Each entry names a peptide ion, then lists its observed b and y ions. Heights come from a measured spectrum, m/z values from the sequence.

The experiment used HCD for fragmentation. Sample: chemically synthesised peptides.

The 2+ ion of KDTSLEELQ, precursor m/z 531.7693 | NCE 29
147.076	999	y1
244.129	36	b2
260.160	253	y2
337.671	16	b6++
345.177	31	b3
389.203	23	y3
402.193	34	b7++
432.209	25	b4
458.735	9	b8++
518.246	23	y4
545.293	106	b5
631.330	5	y5
674.336	138	b6
803.378	390	b7
819.409	2	y7
916.462	394	b8

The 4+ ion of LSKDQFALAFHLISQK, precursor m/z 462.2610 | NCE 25
147.113	29	y1
201.123	23	b2
222.626	1	b4++
275.171	7	y2
286.656	6	b5++
294.689	2	y5++
329.218	2	b3
352.878	19	y9+++
360.190	25	b6++
362.203	52	y3
363.219	62	y6++
376.557	4	y10+++
395.708	25	b7++
420.224	10	b11+++
425.580	7	y11+++
436.753	83	y7++
444.245	10	b4
452.250	4	b8++
472.272	179	y8++
475.287	58	y4
487.769	2	b9++
528.814	349	y9++
549.307	109	y14+++
564.332	236	y10++
567.310	1	b15+++
572.304	86	b5
578.318	999	y15+++
588.372	81	y5
629.833	27	b11++
637.866	58	y11++
686.375	19	b12++
701.896	15	y12++
719.372	38	b6
725.430	44	y6
742.917	2	b13++
759.409	89	y13++
786.433	4	b14++
790.409	33	b7
872.499	29	y7
903.493	1	b8
943.536	28	y8
974.531	4	b9
1056.620	6	y9
1121.599	2	b10
1127.657	2	y10

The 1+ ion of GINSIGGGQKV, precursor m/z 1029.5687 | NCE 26
431.261	88	y4
488.283	305	y5
545.304	999	y6
658.388	172	y7
745.420	188	y8
784.395	295	b9
859.463	323	y9
912.490	294	b10

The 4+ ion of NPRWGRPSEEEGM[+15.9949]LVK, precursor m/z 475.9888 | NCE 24
147.113	58	y1
246.181	26	y2
253.654	7	y4++
282.165	18	y5++
346.686	8	y6++
359.265	36	y3
403.863	22	b10+++
446.878	7	b11+++
465.885	8	b12+++
476.249	999	b8++
506.301	14	y4
514.897	7	b13+++
540.770	127	b9++
563.322	107	y5
596.302	106	y15+++
605.292	155	b10++
669.813	28	b11++
692.365	42	y6
698.324	43	b12++
771.841	28	b13++
821.407	9	y7
828.383	19	b14++

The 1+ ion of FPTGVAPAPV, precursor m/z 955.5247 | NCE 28
215.139	649	y2
245.128	40	b2
286.176	62	y3
346.176	27	b3
383.229	431	y4
403.198	50	b4
454.266	345	y5
502.266	268	b5
553.334	8	y6
573.303	999	b6
610.356	19	y7
670.356	93	b7
711.404	24	y8
741.393	657	b8
808.456	59	y9
838.446	23	b9

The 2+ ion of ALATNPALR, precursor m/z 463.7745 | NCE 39
175.119	387	y1
185.128	797	b2
228.650	109	y4++
256.166	77	b3
285.672	11	y5++
288.203	64	y2
336.195	1	y6++
357.213	10	b4
359.240	69	y3
456.293	935	y4
568.309	17	b6
570.336	341	y5
671.383	502	y6
742.421	999	y7
855.505	24	y8

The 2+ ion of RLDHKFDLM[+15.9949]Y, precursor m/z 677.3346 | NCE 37
182.081	260	y1
325.690	265	b5++
329.117	145	y2
385.219	999	b3
399.224	249	b6++
456.738	423	b7++
513.280	202	b8++
522.278	496	b4
650.373	155	b5
797.442	75	b6
912.469	564	b7

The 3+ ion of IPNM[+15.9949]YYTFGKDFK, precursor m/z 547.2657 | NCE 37
147.113	346	y1
211.144	61	b2
269.155	7	y4++
294.181	999	y2
297.666	30	y5++
325.187	37	b3
371.200	63	y6++
409.208	230	y3
421.724	26	y7++
472.222	141	b4
503.256	21	y8++
537.303	82	y4
584.787	22	y9++
594.325	454	y5
635.286	147	b5
715.326	36	y11++
741.393	308	y6
763.853	31	y12++
798.349	24	b6
842.441	240	y7
899.397	9	b7
1005.504	128	y8
1168.567	85	y9
1315.603	11	y10
1429.646	5	y11